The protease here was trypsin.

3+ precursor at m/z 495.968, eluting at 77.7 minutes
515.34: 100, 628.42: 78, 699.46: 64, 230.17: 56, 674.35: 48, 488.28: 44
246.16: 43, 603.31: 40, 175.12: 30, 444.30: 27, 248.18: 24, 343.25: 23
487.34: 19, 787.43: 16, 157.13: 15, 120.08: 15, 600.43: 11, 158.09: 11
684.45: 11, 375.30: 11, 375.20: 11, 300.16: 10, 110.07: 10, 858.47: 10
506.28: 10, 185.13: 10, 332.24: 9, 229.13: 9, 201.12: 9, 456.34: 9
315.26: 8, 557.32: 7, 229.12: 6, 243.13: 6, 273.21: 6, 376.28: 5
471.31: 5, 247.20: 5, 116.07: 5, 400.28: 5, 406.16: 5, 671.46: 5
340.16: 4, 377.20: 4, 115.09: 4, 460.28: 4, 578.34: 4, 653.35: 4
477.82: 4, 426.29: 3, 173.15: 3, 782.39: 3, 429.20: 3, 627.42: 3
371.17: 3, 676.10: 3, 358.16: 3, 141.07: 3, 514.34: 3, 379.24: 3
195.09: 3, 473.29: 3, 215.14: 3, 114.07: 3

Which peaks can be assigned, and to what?
175.12 y1; 246.16 y2; 375.20 y3; 488.28 y4; 603.31 y5; 674.35 y6; 787.43 y7; 858.47 y8; 343.25 b1; 444.30 b2; 515.34 b3; 628.42 b4; 699.46 b5; 158.09 y1-NH3; 229.13 y2-NH3; 426.29 b2-H2O; 315.26 a1; 487.34 a3; 600.43 a4; 671.46 a5; 157.13 int. AI-CO; 185.13 int. AI; 201.12 int. DL-CO; 215.14 int. LE-CO; 229.12 int. DL; 243.13 int. LE; 300.16 int. LAD; 358.16 int. DLE; 429.20 int. ADLE; 230.17 tag ion

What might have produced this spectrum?
1. (tmt)-LTAIALADLEAR (prob. 0.99)

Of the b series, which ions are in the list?
b1, b2, b3, b4 and b5.